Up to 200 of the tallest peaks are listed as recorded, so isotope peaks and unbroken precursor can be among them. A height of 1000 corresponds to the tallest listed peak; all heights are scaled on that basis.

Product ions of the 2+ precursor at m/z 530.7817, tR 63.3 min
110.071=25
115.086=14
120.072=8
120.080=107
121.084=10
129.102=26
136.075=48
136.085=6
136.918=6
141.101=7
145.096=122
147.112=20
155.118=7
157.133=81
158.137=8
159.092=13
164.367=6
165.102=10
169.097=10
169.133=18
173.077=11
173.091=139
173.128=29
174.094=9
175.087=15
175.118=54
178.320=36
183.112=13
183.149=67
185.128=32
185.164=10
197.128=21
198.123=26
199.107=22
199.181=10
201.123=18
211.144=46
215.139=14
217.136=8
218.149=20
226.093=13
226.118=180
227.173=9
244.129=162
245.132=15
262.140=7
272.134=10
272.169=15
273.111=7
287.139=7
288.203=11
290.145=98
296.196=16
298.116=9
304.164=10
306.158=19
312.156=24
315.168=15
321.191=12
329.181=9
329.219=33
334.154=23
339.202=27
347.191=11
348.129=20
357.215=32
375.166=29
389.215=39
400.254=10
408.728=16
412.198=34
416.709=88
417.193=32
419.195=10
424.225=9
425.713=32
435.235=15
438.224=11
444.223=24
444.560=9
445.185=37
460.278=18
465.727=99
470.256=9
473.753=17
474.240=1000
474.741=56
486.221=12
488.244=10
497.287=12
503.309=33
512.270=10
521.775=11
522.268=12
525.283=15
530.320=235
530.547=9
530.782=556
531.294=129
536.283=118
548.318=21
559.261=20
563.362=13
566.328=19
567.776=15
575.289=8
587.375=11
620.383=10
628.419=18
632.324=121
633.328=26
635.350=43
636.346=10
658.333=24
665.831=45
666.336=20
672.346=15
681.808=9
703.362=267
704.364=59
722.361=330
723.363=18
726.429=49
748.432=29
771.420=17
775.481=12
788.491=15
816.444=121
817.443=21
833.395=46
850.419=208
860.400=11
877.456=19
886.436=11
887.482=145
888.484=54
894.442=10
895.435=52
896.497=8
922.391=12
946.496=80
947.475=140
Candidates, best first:
1) IPQWFVN(deam)R (confidence 0.99)
Theoretical neutral mass: 1059.5502 Da | Precursor mass error: -1.2 ppm | Cleavages seen: 7 of 7 | Protein's organism: Rhodotorula toruloides | Measured neutral mass: 1059.549 Da
Fragment annotation: imm F (120.08), imm F isotope (121.08), imm W (159.09), y1 (175.12), a2 (183.15), int. PQ-CO (198.12), b2 (211.14), int. PQ (226.12), y2-H2O (272.13), y2 (290.15), int. WF-CO (306.16), b3-H2O (321.19), int. WF (334.15), b3 (339.20), y3 (389.22), int. PQW (412.20), y6++ (425.71), y7-NH3++ (465.73), y7++ (474.24), y7++ isotope (474.74), a4 (497.29), precursor-H2O++ (521.78), precursor-NH3++ (522.27), b4 (525.28), precursor++ (530.78), y4 (536.28), int. PQWF (559.26), int. PQWFV (658.33), b5 (672.35), y5 (722.36), y5 isotope (723.36), b6 (771.42), y6-NH3 (833.40), y6 (850.42), b7 (886.44), y7 (947.48)

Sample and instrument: Organisms in this study: Yarrowia lipolytica and Rhodotorula toruloides. Sample conditions: strain: IFO0880; material: cells; method: label-free data-dependent acquisition, Orbitrap Fusion Lumos. For digestion, trypsin was used. Fragmentation was done with HCD.